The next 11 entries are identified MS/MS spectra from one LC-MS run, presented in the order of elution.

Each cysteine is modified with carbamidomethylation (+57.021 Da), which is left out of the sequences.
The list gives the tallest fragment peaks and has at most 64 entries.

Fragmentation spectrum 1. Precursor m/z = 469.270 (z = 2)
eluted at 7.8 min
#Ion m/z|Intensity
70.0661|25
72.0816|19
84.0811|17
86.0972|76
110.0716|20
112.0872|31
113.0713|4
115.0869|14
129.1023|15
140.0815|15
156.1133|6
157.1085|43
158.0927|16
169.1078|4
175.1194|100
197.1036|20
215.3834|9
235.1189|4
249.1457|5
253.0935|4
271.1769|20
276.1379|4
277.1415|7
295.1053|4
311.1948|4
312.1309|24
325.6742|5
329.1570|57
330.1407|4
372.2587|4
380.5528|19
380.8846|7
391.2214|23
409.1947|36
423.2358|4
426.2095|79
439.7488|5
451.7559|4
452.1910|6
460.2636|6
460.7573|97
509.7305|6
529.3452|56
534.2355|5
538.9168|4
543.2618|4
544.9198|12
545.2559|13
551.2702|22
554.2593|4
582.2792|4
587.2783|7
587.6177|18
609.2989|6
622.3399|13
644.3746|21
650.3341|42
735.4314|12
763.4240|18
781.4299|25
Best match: RHDAAVIR [secure, 99%]
Protein's organism: Frankia alni; Order not fixed by the main ion series: none
Annotated peaks: 72.0816 V immonium | 86.0972 L/I immonium | 110.0716 H immonium | 112.0872 R-NH3 immonium | 157.1085 y1-H2O | 158.0927 y1-NH3 | 175.1194 y1 | 253.0935 int HD | 271.1769 y2-NH3 | 276.1379 b5++ | 277.1415 b2-NH3 | 325.6742 b6++ | 391.2214 y7++ | 409.1947 b3 | 460.2636 p-H2O++ | 460.7573 p-NH3++ | 529.3452 y5 | 534.2355 b5-NH3 | 551.2702 b5 | 622.3399 a6 | 644.3746 y6 | 650.3341 b6 | 735.4314 a7 | 763.4240 b7 | 781.4299 y7

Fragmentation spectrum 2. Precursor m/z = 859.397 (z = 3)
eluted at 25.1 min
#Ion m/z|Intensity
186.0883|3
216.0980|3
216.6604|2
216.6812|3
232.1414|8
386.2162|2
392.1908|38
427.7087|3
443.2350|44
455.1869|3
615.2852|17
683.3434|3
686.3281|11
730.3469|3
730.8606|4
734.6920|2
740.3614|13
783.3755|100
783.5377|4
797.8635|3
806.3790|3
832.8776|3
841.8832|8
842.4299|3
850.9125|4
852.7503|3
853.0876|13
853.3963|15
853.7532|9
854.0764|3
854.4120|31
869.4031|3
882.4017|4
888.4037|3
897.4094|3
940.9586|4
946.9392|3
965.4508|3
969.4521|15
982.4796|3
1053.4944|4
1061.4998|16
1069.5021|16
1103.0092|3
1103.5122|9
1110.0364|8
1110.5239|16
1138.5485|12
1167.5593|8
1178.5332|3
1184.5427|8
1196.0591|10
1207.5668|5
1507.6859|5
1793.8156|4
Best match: GQDGPPSGPGRGDTLDSQAPAGDGPGGR [secure, 99%]
Protein's organism: Frankia alni; Order not fixed by the main ion series: G1-Q2, P6-S7, P9-D13, T14-L15, G22-D23, P25-G26, G27-R28
Annotated peaks: 186.0883 b2 | 216.0980 int SQ | 232.1414 y2 | 386.2162 y4 | 392.1908 y9++ | 427.7087 y10++ | 443.2350 y5 | 455.1869 b5 | 615.2852 y7 | 686.3281 y8 | 783.3755 y9 | 797.8635 b17++ | 853.3963 p-H2O+++ | 854.4120 y10 | 888.4037 b19-H2O++ | 897.4094 b19++ | 940.9586 y20++ | 965.4508 y11-NH3 | 969.4521 y21++ | 982.4796 y11 | 1061.4998 y23++ | 1069.5021 y12 | 1110.0364 y24++ | 1138.5485 y25++ | 1178.5332 b13 | 1184.5427 y13 | 1196.0591 y26++ | 1507.6859 b16 | 1793.8156 b19

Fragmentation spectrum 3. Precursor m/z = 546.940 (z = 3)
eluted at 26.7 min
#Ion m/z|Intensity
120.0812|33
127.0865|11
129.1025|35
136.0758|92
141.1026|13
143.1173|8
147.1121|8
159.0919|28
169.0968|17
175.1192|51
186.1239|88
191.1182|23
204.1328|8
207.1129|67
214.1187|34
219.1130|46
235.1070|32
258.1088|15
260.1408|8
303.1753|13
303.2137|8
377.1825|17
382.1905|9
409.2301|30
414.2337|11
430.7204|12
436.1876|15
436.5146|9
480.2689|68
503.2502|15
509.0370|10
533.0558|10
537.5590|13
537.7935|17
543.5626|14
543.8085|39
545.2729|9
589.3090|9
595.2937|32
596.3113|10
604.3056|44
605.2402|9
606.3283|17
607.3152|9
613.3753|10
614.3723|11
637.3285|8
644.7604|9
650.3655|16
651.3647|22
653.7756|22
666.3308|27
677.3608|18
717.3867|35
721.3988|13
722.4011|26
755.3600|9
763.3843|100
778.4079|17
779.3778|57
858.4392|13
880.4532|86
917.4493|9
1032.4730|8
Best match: YAMKLDGPPADAPHR [secure, 99%]
Protein's organism: Frankia alni; Order not fixed by the main ion series: Y1-A2, K4-L5, P13-H14
Annotated peaks: 136.0758 Y immonium | 175.1192 y1 | 207.1129 a2 | 235.1070 b2 | 258.1088 int ADA | 382.1905 y7++ | 409.2301 y3 | 414.2337 int KLDG | 430.7204 y8++ | 480.2689 y4 | 589.3090 b5-H2O | 595.2937 y5 | 607.3152 b5 | 637.3285 y12++ | 666.3308 y6 | 763.3843 y7 | 779.3778 b7 | 917.4493 y9 | 1032.4730 y10

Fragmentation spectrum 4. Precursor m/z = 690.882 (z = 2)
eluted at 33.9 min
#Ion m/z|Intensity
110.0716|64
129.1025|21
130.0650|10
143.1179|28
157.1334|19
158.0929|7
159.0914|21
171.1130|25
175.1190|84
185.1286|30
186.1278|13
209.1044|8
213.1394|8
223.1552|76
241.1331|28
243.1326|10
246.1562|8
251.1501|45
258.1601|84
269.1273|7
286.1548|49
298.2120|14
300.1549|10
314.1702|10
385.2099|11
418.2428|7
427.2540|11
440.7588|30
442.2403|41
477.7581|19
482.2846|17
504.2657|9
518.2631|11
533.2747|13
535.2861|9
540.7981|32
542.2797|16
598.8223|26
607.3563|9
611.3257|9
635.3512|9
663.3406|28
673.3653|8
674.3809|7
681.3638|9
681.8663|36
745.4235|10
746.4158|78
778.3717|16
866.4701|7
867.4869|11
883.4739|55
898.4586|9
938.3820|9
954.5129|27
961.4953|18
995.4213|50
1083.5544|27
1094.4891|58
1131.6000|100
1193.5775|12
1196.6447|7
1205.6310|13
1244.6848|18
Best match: ALIEAHGGTISVGR [secure, 99%]
Protein's organism: Frankia alni; Order not fixed by the main ion series: A1-L2, G7-I10, S11-G13
Annotated peaks: 110.0716 H immonium | 157.1334 a2 | 158.0929 y1-NH3 | 175.1190 y1 | 185.1286 b2 | 209.1044 int AH | 243.1326 int IE | 298.2120 b3 | 314.1702 int IEA | 418.2428 y4 | 427.2540 b4 | 442.2403 y9++ | 477.7581 y10++ | 533.2747 y11-H2O++ | 542.2797 y11++ | 598.8223 y12++ | 607.3563 a6 | 635.3512 b6 | 746.4158 y8 | 883.4739 y9 | 954.5129 y10 | 1083.5544 y11 | 1196.6447 y12
Likely co-fragmented peptide: WVVGCDGASSSVR [z=2] - 286.1548 b2 | 535.2861 y5 | 663.3406 y7 | 778.3717 y8 | 995.4213 y10 | 1094.4891 y11

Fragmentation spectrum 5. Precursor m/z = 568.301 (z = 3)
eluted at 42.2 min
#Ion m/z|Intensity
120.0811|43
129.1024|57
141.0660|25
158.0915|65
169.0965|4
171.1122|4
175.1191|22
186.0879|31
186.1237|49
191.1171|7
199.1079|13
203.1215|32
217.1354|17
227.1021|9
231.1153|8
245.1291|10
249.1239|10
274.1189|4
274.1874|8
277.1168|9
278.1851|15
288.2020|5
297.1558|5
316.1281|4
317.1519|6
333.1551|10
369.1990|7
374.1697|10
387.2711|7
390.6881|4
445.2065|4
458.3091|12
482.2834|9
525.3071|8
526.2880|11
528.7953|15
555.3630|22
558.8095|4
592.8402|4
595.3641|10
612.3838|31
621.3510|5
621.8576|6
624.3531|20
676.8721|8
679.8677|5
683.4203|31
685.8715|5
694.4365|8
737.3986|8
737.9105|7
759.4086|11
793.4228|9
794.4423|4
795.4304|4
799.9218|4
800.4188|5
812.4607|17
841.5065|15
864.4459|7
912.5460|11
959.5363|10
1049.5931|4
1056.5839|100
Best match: NAFEGKPFEAGPAVLR [secure, 99%]
Protein's organism: Frankia alni; Order not fixed by the main ion series: N1-A2
Annotated peaks: 120.0811 F immonium | 158.0915 a2 | 169.0965 int PA | 171.1122 int AV | 175.1191 y1 | 186.0879 b2 | 186.1237 int GK | 217.1354 int PF-CO | 245.1291 int PF | 249.1239 int FE-CO | 277.1168 int FE | 278.1851 y5++ | 288.2020 y2 | 297.1558 int AGPA | 316.1281 b3-NH3 | 333.1551 b3 | 374.1697 int PFE | 387.2711 y3 | 445.2065 int PFEA | 458.3091 y4 | 528.7953 y10++ | 555.3630 y5 | 592.8402 y11++ | 595.3641 y6-NH3 | 612.3838 y6 | 621.3510 y12++ | 621.8576 y12++ iso1 | 676.8721 y13-H2O++ | 683.4203 y7 | 685.8715 y13++ | 759.4086 y14++ | 794.4423 y8-H2O | 795.4304 y8-NH3 | 812.4607 y8 | 959.5363 y9 | 1056.5839 y10
Likely co-fragmented peptide: MVPEPTHAFVLLGHR [z=3] - 231.1153 b2 | 369.1990 y3 | 482.2834 y4 | 694.4365 y6 | 841.5065 y7 | 912.5460 y8 | 1049.5931 y9

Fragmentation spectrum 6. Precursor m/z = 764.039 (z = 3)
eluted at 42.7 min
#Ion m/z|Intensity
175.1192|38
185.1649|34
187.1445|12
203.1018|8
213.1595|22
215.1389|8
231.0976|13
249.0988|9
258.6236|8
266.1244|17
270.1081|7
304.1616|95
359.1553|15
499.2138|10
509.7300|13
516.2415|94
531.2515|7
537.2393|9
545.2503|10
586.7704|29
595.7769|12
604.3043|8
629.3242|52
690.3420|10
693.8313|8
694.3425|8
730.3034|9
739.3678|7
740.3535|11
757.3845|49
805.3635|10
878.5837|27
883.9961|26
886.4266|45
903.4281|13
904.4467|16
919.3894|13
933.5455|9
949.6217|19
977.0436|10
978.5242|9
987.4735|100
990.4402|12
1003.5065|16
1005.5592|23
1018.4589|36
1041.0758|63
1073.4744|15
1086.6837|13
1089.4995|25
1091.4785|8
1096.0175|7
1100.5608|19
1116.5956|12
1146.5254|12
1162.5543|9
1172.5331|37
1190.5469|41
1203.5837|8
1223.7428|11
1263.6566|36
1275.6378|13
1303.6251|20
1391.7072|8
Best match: VGGQEREFDATITEQLPDER [secure, 99%]
Protein's organism: Frankia alni; Order not fixed by the main ion series: G2-F8, P17-D18
Annotated peaks: 175.1192 y1 | 187.1445 int TI-CO | 203.1018 int TE-CO | 215.1389 int TI | 231.0976 int TE | 258.6236 y4++ | 304.1616 y2 | 359.1553 int TEQ | 499.2138 y4-NH3 | 509.7300 b9++ | 516.2415 y4 | 545.2503 b10++ | 586.7704 b11-H2O++ | 595.7769 b11++ | 629.3242 y5 | 693.8313 b13-H2O++ | 694.3425 y12++ | 739.3678 y6-H2O | 740.3535 y6-NH3 | 757.3845 y6 | 886.4266 y7 | 903.4281 b8 | 987.4735 y8 | 1018.4589 b9 | 1089.4995 b10 | 1096.0175 y19++ | 1100.5608 y9 | 1162.5543 a11 | 1172.5331 b11-H2O | 1190.5469 b11 | 1275.6378 a12 | 1303.6251 b12

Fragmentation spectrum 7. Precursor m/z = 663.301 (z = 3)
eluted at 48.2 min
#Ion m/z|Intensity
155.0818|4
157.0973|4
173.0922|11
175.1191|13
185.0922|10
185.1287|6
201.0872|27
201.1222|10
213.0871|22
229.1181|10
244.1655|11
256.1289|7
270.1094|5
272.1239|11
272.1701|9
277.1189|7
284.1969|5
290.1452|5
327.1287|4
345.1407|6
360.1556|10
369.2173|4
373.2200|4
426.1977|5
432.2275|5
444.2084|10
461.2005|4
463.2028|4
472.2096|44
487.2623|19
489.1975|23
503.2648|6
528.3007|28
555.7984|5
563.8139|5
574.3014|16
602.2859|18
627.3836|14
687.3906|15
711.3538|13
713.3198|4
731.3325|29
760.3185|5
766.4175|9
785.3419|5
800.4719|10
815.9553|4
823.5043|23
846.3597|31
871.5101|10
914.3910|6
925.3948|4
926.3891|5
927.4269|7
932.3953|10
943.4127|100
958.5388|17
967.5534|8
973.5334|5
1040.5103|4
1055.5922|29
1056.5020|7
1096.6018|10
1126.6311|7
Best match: VGDTAPDFELPDEDNTPR [secure, 99%]
Protein's organism: Frankia alni; Order not fixed by the main ion series: V1-G2, T4-A5, P6-E9
Annotated peaks: 155.0818 int TA-H2O | 157.0973 b2 | 173.0922 int TA | 175.1191 y1 | 185.0922 int PD-CO | 213.0871 int PD | 272.1239 b3 | 272.1701 y2 | 277.1189 int FE | 345.1407 int GDTA | 360.1556 int PDF | 373.2200 y3 | 426.1977 b5-H2O | 444.2084 b5 | 463.2028 y8-H2O++ | 472.2096 y8++ | 487.2623 y4 | 489.1975 int PDFE | 602.2859 y5 | 713.3198 y6-H2O | 731.3325 y6 | 785.3419 b8-H2O | 846.3597 y7 | 914.3910 b9-H2O | 925.3948 y8-H2O | 926.3891 y8-NH3 | 932.3953 b9 | 943.4127 y8 | 1056.5020 y9
Likely co-fragmented peptide: VEEGSPVPELLR [z=2] - 229.1181 b2 | 627.3836 y5 | 823.5043 y7 | 967.5534 y9 | 1096.6018 y10

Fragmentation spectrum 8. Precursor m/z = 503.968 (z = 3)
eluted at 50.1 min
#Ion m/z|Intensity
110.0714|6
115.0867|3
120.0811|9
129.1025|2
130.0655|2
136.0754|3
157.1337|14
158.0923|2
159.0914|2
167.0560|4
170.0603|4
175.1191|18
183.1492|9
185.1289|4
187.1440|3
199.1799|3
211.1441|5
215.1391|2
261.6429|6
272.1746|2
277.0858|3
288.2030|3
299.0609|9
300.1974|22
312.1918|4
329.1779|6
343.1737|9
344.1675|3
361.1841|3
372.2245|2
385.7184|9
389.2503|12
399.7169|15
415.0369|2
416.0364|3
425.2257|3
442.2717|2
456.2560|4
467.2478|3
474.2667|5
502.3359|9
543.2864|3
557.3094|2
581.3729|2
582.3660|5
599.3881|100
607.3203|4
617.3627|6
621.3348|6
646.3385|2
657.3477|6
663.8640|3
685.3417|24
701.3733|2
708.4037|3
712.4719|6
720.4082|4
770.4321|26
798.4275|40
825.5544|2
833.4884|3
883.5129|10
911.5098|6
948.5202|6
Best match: GRPGGPYLIPLTLR [secure, 99%]
Protein's organism: Frankia alni; Order not fixed by the main ion series: G1-G5
Annotated peaks: 136.0754 Y immonium | 158.0923 y1-NH3 | 175.1191 y1 | 183.1492 int IP-CO | 187.1440 int LT-CO | 211.1441 int IP | 215.1391 int LT | 261.6429 b6++ | 288.2030 y2 | 300.1974 y5++ | 312.1918 int PLT | 343.1737 b7++ | 372.2245 y3-NH3 | 389.2503 y3 | 399.7169 b8++ | 425.2257 b5 | 456.2560 b9++ | 502.3359 y4 | 581.3729 y5-H2O | 582.3660 y5-NH3 | 599.3881 y5 | 657.3477 a7 | 685.3417 b7 | 712.4719 y6 | 770.4321 a8 | 798.4275 b8 | 825.5544 y7 | 883.5129 a9 | 911.5098 b9
Likely co-fragmented peptide: AILAGHDIVFLGER [z=3] - 185.1289 b2 | 361.1841 y3 | 474.2667 y4 | 621.3348 y5 | 720.4082 y6 | 833.4884 y7 | 948.5202 y8

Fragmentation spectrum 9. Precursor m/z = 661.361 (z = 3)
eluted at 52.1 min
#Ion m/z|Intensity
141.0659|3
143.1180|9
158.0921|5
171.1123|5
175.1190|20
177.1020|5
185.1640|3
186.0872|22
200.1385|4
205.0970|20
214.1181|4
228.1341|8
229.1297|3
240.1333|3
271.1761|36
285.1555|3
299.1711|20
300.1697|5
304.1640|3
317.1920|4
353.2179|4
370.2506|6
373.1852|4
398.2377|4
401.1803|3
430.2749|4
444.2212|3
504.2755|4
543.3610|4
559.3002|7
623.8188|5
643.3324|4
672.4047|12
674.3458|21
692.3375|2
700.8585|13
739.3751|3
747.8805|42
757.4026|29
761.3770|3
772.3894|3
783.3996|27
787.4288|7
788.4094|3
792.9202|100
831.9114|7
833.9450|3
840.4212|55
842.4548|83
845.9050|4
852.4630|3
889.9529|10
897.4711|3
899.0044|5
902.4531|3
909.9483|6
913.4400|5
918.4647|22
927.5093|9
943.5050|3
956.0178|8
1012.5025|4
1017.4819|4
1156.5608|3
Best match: AGGLVAINLRDDDELIAAR [secure, 99%]
Protein's organism: Frankia alni; Order not fixed by the main ion series: N8-R10
Annotated peaks: 143.1180 int GL-CO | 158.0921 a3 | 171.1123 int GL | 175.1190 y1 | 186.0872 b3 | 200.1385 int IN-CO | 228.1341 int IN | 229.1297 y2-NH3 | 271.1761 a4 | 299.1711 b4 | 300.1697 y3-NH3 | 317.1920 y3 | 398.2377 b5 | 430.2749 y4 | 543.3610 y5 | 672.4047 y6 | 700.8585 y12++ | 757.4026 y13++ | 787.4288 y7 | 792.9202 y14++ | 833.9450 y15-NH3++ | 842.4548 y15++ | 899.0044 y16++ | 902.4531 y8 | 927.5093 y17++ | 956.0178 y18++ | 1017.4819 y9 | 1156.5608 y10-NH3

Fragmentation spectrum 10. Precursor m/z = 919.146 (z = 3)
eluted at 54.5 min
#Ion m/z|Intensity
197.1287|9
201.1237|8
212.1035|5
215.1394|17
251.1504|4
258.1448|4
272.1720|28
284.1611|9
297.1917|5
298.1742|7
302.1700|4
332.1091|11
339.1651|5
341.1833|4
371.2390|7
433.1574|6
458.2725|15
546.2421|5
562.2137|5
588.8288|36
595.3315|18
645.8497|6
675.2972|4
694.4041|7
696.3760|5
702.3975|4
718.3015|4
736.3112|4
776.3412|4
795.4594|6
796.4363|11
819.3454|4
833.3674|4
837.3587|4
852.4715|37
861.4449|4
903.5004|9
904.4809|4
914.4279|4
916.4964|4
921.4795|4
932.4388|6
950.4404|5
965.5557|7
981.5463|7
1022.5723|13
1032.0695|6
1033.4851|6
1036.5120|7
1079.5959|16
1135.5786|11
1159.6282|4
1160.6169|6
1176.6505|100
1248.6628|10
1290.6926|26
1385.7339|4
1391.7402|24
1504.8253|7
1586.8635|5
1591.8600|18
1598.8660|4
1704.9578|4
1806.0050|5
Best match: LTTDDFTGVTISLTNPGGIGTVHSVPR [secure, 99%]
Protein's organism: Frankia alni; Order not fixed by the main ion series: L1-T2, T3-D5, G8-V9, G20-T21, P26-R27
Annotated peaks: 197.1287 b2-H2O | 201.1237 int VT | 212.1035 int NP | 215.1394 b2 | 258.1448 int TGV | 272.1720 y2 | 284.1611 int SVP | 302.1700 int TIS | 332.1091 int TDD | 371.2390 y3 | 433.1574 int TTDD | 458.2725 y4 | 546.2421 b5 | 588.8288 y12++ | 595.3315 y5 | 645.8497 y13++ | 675.2972 b6-H2O | 694.4041 y6 | 696.3760 y14++ | 776.3412 b7-H2O | 796.4363 y16++ | 833.3674 b8-H2O | 852.4715 y8 | 903.5004 y18++ | 932.4388 b9-H2O | 950.4404 b9 | 965.5557 y9 | 981.5463 y20++ | 1022.5723 y10 | 1032.0695 y21++ | 1033.4851 b10-H2O | 1079.5959 y11 | 1159.6282 y12-NH3 | 1176.6505 y12 | 1290.6926 y13 | 1391.7402 y14 | 1504.8253 y15 | 1591.8600 y16 | 1704.9578 y17 | 1806.0050 y18

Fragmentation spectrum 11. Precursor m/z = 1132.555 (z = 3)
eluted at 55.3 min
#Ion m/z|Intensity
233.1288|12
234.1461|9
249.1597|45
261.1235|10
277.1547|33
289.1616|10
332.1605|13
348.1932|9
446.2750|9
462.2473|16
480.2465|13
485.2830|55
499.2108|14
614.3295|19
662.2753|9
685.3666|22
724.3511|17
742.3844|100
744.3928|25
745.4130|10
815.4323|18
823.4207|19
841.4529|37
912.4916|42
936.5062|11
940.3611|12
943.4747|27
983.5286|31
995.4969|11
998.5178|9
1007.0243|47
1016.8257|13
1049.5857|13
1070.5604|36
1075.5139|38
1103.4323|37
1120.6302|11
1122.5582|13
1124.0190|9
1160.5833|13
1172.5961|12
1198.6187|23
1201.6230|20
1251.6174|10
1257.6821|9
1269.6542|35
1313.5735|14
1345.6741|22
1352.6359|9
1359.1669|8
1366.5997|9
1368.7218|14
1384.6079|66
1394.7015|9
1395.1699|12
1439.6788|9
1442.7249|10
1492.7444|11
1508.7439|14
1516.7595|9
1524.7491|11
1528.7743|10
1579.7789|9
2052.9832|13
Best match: YIAPYAGSAIAQHWM(+15.99)YNGQHALIVFDDLSK [probable, 90%]
Protein's organism: Frankia alni; Order not fixed by the main ion series: Y1-I2, P4-Y5, G7-A9, I10-H13, W14-Q19, F25-D26, D27-L28, S29-K30
Annotated peaks: 234.1461 y2 | 249.1597 a2 | 277.1547 b2 | 332.1605 int APY | 348.1932 b3 | 462.2473 y4 | 724.3511 y6 | 823.4207 y7 | 936.5062 y8 | 1016.8257 y27+++ | 1049.5857 y9 | 1120.6302 y10 | 1251.6174 y21++ | 1257.6821 y11 | 1359.1669 y24++ | 1368.7218 y12-NH3 | 1394.7015 y25++ | 1492.7444 y27-CH4SO++ | 1524.7491 y27++ | 2052.9832 y17

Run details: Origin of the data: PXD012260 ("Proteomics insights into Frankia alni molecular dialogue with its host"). The origin of the sample is Frankia alni ACN14a. The sample: strain: ACN14a. Proteolytic enzyme: trypsin. Instrument used: Q Exactive.